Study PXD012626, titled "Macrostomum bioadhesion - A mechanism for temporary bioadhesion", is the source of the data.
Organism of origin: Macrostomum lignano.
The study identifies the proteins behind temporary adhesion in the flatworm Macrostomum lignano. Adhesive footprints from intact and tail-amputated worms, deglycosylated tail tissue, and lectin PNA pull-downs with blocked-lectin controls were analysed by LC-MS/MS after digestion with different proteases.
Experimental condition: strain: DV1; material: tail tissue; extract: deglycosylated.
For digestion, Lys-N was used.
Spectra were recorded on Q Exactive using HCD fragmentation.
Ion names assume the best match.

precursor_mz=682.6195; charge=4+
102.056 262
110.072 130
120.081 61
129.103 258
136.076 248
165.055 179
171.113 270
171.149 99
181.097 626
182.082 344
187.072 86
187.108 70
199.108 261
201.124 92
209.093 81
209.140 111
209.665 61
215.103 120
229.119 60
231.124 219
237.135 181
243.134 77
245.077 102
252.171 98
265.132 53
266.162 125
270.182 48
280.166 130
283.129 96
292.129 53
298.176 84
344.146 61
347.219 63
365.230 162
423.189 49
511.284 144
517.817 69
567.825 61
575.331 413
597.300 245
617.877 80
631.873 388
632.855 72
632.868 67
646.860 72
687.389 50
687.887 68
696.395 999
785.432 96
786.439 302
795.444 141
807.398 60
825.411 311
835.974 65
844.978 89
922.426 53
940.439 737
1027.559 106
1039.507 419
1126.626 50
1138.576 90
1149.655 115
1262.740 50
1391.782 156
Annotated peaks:
102.056,Imm-E
110.072,Imm-H
120.081,Imm-F
136.076,Imm-Y
171.113,int AV
181.097,int PT-H2O
182.082,y(1)
187.108,int VD-CO
199.108,int PT
201.124,int TV
209.140,int HV-CO
215.103,int VD
229.119,int DL
237.135,int HV
243.134,int LE
245.077,int DE
266.162,b(2)
280.166,int PTV-H2O
283.129,y(2)
298.176,int PTV
344.146,int VDE
347.219,b(3)-H2O
365.230,b(3)
423.189,y(4)-H2O
517.817,b(9)++
575.331,b(10)++
597.300,y(5)
631.873,b(11)++
687.389,b(12)-H2O++
687.887,b(12)-NH3++
696.395,b(12)++
786.439,b(14)-H2O++
795.444,b(14)++
807.398,y(7)-H2O
825.411,y(7)
835.974,b(15)-H2O++
844.978,b(15)++
922.426,y(8)-H2O
940.439,y(8)
1039.507,y(9)
1138.576,y(10)
1149.655,b(10)
1262.740,b(11)
1391.782,b(12)
Top hit: KHVPRAVFVDLEPTVVDEVRTGTY (prob. 0.99)
Molecular formula: C123H195N33O37
Theoretical neutral mass: 2726.4392 Da
Bonds covered: 13 of 23
Observed mass: 2726.449 Da
Residues the ladder does not order: K1-H2, P4-V9, P13-T14, E18-V19, R20-G22